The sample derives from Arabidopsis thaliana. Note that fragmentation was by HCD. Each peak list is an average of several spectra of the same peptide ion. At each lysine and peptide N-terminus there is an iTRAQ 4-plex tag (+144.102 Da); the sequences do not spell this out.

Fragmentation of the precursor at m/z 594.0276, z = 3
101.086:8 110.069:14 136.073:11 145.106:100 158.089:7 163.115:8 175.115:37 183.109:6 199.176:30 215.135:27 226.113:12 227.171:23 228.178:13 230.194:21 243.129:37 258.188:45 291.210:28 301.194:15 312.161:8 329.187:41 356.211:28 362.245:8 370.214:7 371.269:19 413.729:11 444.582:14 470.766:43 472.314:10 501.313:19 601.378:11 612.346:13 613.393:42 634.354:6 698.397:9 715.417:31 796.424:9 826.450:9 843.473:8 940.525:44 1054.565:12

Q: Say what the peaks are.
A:
tag ion: 145.106
y1-NH3: 158.089
y1: 175.115
IL-CO internal: 199.176
IE-CO internal: 215.135
PQ internal: 226.113
IL internal: 227.171
a1: 230.194
IE internal: 243.129
b1: 258.188
y4++: 301.194
y3-NH3: 312.161
y3: 329.187
IEI internal: 356.211
b2: 371.269
y6-NH3++: 413.729
y7++: 470.766
a3: 472.314
y4: 601.378
PQNK internal: 612.346
b4: 613.393
y5-NH3: 698.397
y5: 715.417
y6-NH3: 826.450
y6: 843.473
y7: 940.525
y8: 1054.565

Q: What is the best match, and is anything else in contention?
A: LIEILNPQNKPGR
How sure: 99%

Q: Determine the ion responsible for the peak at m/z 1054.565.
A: The m/z 1054.565 peak is y8, meaning the last 8 residues (NPQNKPGR), charge 1+.

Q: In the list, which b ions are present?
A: b1, b2 and b4.

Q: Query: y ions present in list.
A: y1, y3, y4, y5, y6, y7 and y8.